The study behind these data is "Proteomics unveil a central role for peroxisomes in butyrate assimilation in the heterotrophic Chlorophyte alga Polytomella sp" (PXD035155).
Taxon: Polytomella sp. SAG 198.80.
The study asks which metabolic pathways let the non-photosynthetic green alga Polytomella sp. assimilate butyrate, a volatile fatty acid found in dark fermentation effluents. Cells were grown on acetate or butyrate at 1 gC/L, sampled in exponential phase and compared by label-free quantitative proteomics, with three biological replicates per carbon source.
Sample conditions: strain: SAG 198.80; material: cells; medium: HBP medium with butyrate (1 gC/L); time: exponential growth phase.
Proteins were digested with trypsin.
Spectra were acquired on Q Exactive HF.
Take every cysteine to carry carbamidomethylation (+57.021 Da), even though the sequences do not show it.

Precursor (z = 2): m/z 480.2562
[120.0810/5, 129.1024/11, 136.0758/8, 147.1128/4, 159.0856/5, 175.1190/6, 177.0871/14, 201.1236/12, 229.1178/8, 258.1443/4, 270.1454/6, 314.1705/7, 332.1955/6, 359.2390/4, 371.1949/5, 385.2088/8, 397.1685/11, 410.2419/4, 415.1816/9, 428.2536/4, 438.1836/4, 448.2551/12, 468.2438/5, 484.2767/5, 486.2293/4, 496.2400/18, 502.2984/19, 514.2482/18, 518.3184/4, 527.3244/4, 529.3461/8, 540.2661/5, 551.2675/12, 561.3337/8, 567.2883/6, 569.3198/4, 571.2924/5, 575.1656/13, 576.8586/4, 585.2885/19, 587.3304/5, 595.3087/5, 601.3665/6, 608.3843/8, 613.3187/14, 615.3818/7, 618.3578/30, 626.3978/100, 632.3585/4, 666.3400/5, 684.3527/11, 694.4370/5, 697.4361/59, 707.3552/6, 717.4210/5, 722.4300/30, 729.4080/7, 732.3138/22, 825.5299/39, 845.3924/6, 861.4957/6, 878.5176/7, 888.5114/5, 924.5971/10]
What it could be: {"EAVDVVAVSA": "high"}
PTMs: none | Calculated mass: 958.4971 Da | Matched intensity: 16% | Cleavages seen: 5 of 9 | Source protein: ATP citrate synthase (PPAR00522_LOCUS18302, A0A6U0YAY1) | Precursor neutral mass: 958.498 Da
Peak labels: y2 177.09, y3-18 258.14, b4-18 397.17, b4 415.18, y5-18 428.25, b5-18 496.24, b5 514.25, y6-18 527.32, b6-18 595.31, b6 613.32, b7-18 666.34, b7 684.35
Probable second peptide in the scan: SSLVEVKAPGIIAR (3+, m/z 480.62): y1 175.12, y3 359.24, y5 529.35, y6 626.40, y7 697.44, y8 825.53, y9 924.60